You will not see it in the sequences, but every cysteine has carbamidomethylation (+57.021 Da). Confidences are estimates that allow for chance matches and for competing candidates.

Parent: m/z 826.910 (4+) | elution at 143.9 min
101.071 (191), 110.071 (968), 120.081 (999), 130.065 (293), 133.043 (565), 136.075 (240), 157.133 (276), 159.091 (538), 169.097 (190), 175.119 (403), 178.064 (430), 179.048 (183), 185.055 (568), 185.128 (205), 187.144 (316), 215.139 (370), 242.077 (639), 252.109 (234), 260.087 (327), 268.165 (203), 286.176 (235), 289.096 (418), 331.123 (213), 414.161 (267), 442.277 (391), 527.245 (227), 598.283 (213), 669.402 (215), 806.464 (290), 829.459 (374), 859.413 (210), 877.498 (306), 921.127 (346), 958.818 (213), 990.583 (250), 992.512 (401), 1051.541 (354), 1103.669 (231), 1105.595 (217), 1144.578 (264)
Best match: DSGATLAICQWGFDDEANHLLLAHNLPAVR (fairly high)
Mods: only the fixed ones
Theoretical neutral mass: 3303.6095 Da
Matched intensity: 80%
Bonds covered: 12 of 29
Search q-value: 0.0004
From protein: T-complex protein 1 subunit epsilon (Bma-cct-5, A0A4E9F855)
Position in protein: 295-324
Precursor neutral mass: 3303.611 Da
Residues whose order the peaks leave open: D1-G3, T5-I8, C9-Q10, G12-L20, N25-L26, P27-V29
Ion assignments: [(101.071, "Q immonium"), (110.071, "H immonium"), (120.081, "F immonium"), (133.043, "C(cam) immonium"), (157.133, "LA-CO internal"), (159.091, "W immonium"), (169.097, "PA internal"), (175.119, "y1"), (185.055, "b2-H2O"), (185.128, "LA internal"), (187.144, "TL-CO internal"), (215.139, "TL internal"), (242.077, "b3-H2O"), (252.109, "NH internal"), (260.087, "b3"), (268.165, "PAV internal"), (286.176, "ATL internal"), (289.096, "CQ internal"), (331.123, "b4"), (414.161, "b5-H2O"), (442.277, "y4"), (527.245, "b6-H2O"), (598.283, "b7-H2O"), (669.402, "y6"), (806.464, "y7"), (859.413, "y22+++"), (877.498, "y8"), (990.583, "y9"), (1051.541, "y19++"), (1103.669, "y10"), (1144.578, "y20++")]

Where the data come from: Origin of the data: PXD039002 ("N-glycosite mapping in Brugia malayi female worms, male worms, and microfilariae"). The sample comes from Brugia malayi. The sample: material: microfilariae; time: microfilariae; treatment: PNGase F deglycosylation in 18O water; extract: total tryptic peptides (no enrichment). For digestion, trypsin was used. Instrument = Q Exactive; fragmentation = HCD.